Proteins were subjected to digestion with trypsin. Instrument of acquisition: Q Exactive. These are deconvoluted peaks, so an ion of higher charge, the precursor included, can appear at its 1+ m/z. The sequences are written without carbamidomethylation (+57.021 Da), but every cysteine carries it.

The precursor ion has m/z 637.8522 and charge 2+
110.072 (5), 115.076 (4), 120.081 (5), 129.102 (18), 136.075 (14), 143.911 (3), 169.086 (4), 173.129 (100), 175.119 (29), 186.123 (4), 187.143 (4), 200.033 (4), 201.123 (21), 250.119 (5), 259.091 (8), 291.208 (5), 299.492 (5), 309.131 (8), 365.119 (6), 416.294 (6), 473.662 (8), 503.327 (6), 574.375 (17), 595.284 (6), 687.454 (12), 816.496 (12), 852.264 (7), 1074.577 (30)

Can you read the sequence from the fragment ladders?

Precursor (2+) at m/z 637.8522: neutral mass 1273.690 Da.

y-ion series, C-terminus onward, starting at 19.018 (water plus a proton):
y1 175.119: +156.101 = R
y3 416.294: +241.175 = tentatively K + L/I, order unknown
y4 503.327: +87.033 = S
y5 574.375: +71.048 = A
y6 687.454: +113.079 = L/I
y7 816.496: +129.042 = E
y9 1074.577: +258.081 = a gap consistent with E + E
Subtract the last y ion from the whole peptide (MH+): 200.12 = tentatively L/I + S, or T + V, order unknown

Sequence with mass gaps: {200.12}{258.081}ELAS{241.175}R. Read L as L or I.

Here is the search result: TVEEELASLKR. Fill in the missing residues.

The gap of 200.12 is TV, calculated 200.116.
The gap of 258.081 is EE, calculated 258.085.
The gap of 241.175 is LK, calculated 241.179.
Peptide mass: 1273.688 Da (calculated).

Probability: 0.99
Assigned peaks: 175.12 (y1), 416.29 (y3), 503.33 (y4), 574.38 (y5), 687.45 (y6), 816.50 (y7), 1074.58 (y9), 201.12 (b2), 173.13 (a2), 259.09 (internal-EE)